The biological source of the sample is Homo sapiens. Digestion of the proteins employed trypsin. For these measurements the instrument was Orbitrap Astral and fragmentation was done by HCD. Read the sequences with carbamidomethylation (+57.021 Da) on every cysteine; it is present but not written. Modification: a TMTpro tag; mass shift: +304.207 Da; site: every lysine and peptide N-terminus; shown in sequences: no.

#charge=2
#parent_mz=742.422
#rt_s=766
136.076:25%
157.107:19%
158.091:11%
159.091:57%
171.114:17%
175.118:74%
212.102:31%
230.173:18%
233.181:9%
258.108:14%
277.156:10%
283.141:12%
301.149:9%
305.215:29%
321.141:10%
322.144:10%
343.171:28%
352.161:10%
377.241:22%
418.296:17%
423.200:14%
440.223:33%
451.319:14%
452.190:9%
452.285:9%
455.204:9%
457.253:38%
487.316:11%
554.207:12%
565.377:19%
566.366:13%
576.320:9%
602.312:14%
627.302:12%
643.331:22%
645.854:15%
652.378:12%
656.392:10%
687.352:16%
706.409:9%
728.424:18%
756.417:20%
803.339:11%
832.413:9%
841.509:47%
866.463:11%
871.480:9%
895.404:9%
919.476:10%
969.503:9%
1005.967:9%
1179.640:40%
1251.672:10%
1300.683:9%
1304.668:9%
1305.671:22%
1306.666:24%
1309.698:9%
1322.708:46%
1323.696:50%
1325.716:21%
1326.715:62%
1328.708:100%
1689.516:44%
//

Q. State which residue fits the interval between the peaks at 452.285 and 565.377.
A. A residue mass of 113.084, that of leucine or isoleucine (L/I), matches the observed gap of 113.092.

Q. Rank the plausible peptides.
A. FLYIWPNAR (confidence 0.99)

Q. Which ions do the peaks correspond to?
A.
| m/z | ion |
|---|---|
| 175.118 | y1 |
| 457.253 | y4 |
| 643.331 | y5 |
| 756.417 | y6 |
| 919.476 | y7 |
| 452.285 | b1 |
| 565.377 | b2 |
| 728.424 | b3 |
| 841.509 | b4 |
| 157.107 | y1-H2O |
| 158.091 | y1-NH3 |
| 343.171 | y3-NH3 |
| 440.223 | y4-NH3 |
| 283.141 | internal-PNA |
| 576.320 | internal-LYIW |
| 136.076 | Y immonium |
| 159.091 | W immonium |
| 305.215 | cleaved tag |

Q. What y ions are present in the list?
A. y1, y4, y5, y6 and y7.